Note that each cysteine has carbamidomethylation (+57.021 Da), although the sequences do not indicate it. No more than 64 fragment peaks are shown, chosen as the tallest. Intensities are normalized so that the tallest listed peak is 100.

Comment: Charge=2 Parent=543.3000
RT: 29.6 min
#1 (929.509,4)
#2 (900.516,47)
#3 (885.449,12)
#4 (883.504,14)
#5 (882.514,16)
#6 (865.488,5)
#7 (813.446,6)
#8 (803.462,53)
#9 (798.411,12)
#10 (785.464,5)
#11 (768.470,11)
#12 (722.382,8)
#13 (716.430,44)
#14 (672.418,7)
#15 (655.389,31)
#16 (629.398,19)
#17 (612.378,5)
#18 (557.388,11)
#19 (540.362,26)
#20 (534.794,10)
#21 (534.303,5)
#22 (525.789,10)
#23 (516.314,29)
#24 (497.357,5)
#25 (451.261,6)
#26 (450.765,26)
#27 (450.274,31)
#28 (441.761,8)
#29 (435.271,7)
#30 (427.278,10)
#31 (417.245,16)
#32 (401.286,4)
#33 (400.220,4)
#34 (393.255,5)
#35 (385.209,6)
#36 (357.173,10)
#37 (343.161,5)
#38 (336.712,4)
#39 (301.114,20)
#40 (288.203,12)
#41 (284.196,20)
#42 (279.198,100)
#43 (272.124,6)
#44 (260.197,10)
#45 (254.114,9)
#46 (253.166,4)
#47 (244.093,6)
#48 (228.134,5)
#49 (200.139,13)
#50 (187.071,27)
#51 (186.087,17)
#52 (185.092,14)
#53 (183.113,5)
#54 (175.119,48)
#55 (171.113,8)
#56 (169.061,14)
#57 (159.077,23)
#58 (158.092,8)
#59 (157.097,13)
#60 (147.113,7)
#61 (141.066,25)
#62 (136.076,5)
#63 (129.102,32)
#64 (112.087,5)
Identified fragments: 175.12 = y_1 +R, 417.25 = y_3 +LE, 516.31 = y_4 +V, 629.40 = y_5 +L, 716.43 = y_6 +S, 803.46 = y_7 +S, 900.52 = y_8 +P, 450.77 = y_8++, 186.09 = b_2 +AN, 400.22 = y_3-NH3, 612.38 = y_5-NH3, 441.76 = y_8-H2O++, 169.06 = b_2-NH3, 158.09 = a_2, 254.11 = internal PSS-H2O, 272.12 = internal PSS, 385.21 = internal PSSL, 112.09 = Imm-R-NH3
Peptide candidates:
  ANPSSLVLER (prob. 99%)
Mods: none
Elemental formula: C46H80N14O16
Precursor mass error: -2.0 ppm
Measured neutral mass: 1084.585 Da

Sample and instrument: Experimental condition: run type: standard. Note that fragmentation was by HCD. Material: synthetic peptides.